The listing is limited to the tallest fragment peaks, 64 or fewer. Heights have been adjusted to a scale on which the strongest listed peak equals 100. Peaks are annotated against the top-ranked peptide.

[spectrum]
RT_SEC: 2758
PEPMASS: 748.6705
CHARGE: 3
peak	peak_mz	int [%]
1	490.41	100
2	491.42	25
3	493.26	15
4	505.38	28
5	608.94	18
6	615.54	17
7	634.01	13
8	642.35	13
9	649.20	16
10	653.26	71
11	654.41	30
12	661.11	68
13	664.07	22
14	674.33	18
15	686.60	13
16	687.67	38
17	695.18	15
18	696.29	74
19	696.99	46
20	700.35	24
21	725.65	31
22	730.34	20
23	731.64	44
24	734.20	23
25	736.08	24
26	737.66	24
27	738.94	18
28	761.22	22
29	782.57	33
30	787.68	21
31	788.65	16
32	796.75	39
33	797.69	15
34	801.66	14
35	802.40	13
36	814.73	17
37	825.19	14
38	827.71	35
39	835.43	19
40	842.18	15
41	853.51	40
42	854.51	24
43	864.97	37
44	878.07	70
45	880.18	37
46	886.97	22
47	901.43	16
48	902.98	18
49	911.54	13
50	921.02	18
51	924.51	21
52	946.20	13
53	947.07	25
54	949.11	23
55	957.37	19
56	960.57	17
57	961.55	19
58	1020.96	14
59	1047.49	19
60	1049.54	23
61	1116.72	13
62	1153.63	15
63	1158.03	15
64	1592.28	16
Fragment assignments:
m/z 490.41: y4+
m/z 653.26: y5+ +Y
m/z 782.57: y6+ +E
m/z 853.51: y7+ +A
m/z 924.51: y8+ +A
m/z 664.07: y11++ +EC(+57.02)L
m/z 921.02: y16++
m/z 1047.49: b10+
m/z 661.11: b12++ +C(+57.02)L
m/z 696.29: b13++ +A
m/z 731.64: b14++ +A
m/z 796.75: b15++ +E
m/z 878.07: b16++ +Y
m/z 1049.54: b19++ +PM(+15.99)V
m/z 835.43: y7-H2O+
m/z 700.35: b7-H2O+
m/z 901.43: b9-NH3+
m/z 687.67: b13-H2O++
m/z 787.68: b15-H2O++
m/z 491.42: y4+ isotope
m/z 654.41: y5+ isotope
m/z 854.51: y7+ isotope
Interpretation: GC(+57.02)DALNSSLEC(+57.02)LAAEYPM(+15.99)VK
Estimated confidence: highly likely, 90%
Alternatives: n/a
Modifications: carbamidomethylation on C2, carbamidomethylation on C11 and oxidation on M18
Calculated monoisotopic mass: 2242.9908 Da
Share of listed intensity explained: 50%
Bond coverage: 9 of 19
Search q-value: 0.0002
From protein: Phosducin (Pdc, P20942)
Taxon: Rattus norvegicus
Precursor neutral mass: 2242.990 Da

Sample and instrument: The sample derives from Rattus norvegicus. The study asks how elevated intraocular pressure changes the retina proteome in a rat model of glaucoma. Ocular hypertension was induced in male retired breeder Brown Norway rats by hypertonic saline injection into an episcleral vein, and retinae were collected three weeks later. These were compared with normotensive control retinae by label-free shotgun proteomics, with selected proteins verified by targeted PRM. Sample conditions: strain: Brown Norway; material: retina; health: ocular hypertension; treatment: hypertonic saline episcleral vein injection; time: 3 weeks after ocular hypertension. Cleaved with trypsin. Acquisition instrument: LTQ Orbitrap Velos. Expect fragment mass errors of up to 0.5 m/z.